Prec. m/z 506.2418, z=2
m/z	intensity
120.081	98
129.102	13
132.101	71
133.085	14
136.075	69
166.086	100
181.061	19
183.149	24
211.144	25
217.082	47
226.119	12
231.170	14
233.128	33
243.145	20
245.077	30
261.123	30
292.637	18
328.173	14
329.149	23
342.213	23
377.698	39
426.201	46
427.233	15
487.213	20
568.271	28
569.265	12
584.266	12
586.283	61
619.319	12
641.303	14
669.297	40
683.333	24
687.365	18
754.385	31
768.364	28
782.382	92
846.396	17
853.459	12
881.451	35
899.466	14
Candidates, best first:
  DENKVPYF, 99%
Modified residues: none
Formula: C47H66N10O15
Precursor mass error: -1.8 ppm
Share of listed intensity explained: 53%
Protein: H/ACA ribonucleoprotein complex subunit 1 (GAR1, Q9NY12)
Precursor neutral mass: 1010.469 Da
Peak annotations: 166.086 is y1, 120.081 is immonium F, 136.075 is immonium Y, 586.283 is b5, 217.082 is a2, 426.201 is y3, 233.128 is PY-28 internal, 261.123 is PY internal, 245.077 is b2, 568.271 is b5-18, 683.333 is b6, 329.149 is y2, 342.213 is NKV internal, 487.213 is b4, 243.145 is NK internal, 846.396 is b7
Looks chimeric with: IPVHDGYVL/2 at m/z 506.78, with 132.101 is y1, 211.144 is b2, 231.170 is y2, 619.319 is b6, 782.382 is b7, 881.451 is b8, 899.466 is y8

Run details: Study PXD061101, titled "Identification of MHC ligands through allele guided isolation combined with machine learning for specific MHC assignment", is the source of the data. The sample was taken from Homo sapiens. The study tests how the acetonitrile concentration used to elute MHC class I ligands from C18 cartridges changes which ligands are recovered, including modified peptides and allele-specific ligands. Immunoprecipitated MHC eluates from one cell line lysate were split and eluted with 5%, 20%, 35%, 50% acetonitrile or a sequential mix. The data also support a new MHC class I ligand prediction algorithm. W6/32 immunoprecipitation of MHC class I from CHAPS lysates, TFA elution, split onto C18 Sep-Pak with 5/20/35/50% ACN or sequential elution, C18 desalting; nanoLC (EASY-nLC 1200, C18-AQ, 44 min) on Orbitrap Exploris 480 / Q Exactive, DDA. Recorded for this sample: strain: LP-1; material: cell line MHC class I immunopeptides; extract: 20% acetonitrile C18 elution. The experiment did not involve protease digestion of the sample. Spectra were acquired by HCD fragmentation.